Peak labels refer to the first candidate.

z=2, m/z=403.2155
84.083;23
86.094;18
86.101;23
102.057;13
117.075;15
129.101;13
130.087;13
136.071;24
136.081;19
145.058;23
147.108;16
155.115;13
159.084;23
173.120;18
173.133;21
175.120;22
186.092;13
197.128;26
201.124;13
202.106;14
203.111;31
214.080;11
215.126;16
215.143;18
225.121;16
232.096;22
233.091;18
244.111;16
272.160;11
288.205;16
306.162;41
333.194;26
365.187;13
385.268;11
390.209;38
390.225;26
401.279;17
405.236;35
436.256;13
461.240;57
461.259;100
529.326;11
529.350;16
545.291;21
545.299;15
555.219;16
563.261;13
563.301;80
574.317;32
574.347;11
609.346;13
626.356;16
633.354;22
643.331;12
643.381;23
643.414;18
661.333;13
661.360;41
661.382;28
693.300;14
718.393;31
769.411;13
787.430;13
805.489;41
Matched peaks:
y1 +K 147.108
y2 +W 333.194
y3 +G 390.209
y4 +A 461.259
y5 +I 574.347
y6 +S 661.360
y7 +G 718.393
b2 +SG 145.058
b3 +S 232.096
y1-H2O 129.101
y1-NH3 130.087
y6-H2O 643.381
b3-H2O 214.080
internal SIA 272.160
Imm-K-NH3 84.083
Imm-L/I 86.094
Suggested sequence: SGSIAGWK - 0.99
Modified residues: none; Calculated monoisotopic mass: 804.4130 Da; Intensity explained: 29%; Bond coverage: 7 of 7; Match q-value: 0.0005; Measured neutral mass: 804.416 Da

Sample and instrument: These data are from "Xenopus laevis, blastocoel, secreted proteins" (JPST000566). Sample from Xenopus laevis. Enzyme used for proteolysis: trypsin.